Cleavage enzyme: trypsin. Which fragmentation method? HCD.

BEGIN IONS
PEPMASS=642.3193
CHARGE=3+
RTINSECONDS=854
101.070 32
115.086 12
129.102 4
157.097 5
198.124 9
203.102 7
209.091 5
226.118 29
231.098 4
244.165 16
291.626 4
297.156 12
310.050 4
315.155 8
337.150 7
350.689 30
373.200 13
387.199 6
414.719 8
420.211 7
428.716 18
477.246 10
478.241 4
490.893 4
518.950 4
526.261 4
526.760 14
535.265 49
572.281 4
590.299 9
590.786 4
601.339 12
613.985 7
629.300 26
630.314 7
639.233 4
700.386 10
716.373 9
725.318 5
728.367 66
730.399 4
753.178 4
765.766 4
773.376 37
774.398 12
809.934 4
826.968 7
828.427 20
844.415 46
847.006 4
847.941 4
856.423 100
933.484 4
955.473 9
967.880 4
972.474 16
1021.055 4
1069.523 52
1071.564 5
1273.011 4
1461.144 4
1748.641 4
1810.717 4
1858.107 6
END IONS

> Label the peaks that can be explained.
y2 +PK (244.165), y6 (601.339), y8 +GD (773.376), y9 +A (844.415), y10 +Q (972.474), y11 +P (1069.523), y11^2 (535.265), y17^2 (847.941), b2 +TE (231.098), b3 +R (387.199), b5 +QG (572.281), b6 +G (629.300), b6^2 (315.155), b7 +V (728.367), b8 +Q (856.423), b8^2 (428.716), b9^2 +P (477.246), y1-H2O (129.102), y11-H2O^2 (526.261), y11-NH3^2 (526.760), y12-H2O^2 (590.299), y12-NH3^2 (590.786), b8-NH3^2 (420.211), a2 (203.102), a8 (828.427), internal-GV (157.097), internal-QP-CO (198.124), internal-QP (226.118), internal-PQA (297.156), imm(Q) (101.070)

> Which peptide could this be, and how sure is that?
TERQGGVQPQAGDGAQTPK
Certainty: very strong, 99%

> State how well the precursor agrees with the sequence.
Error -2.0 ppm vs. calculated m/z 642.3206.

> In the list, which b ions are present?
b2, b3, b5, b6, b7, b8 and b9.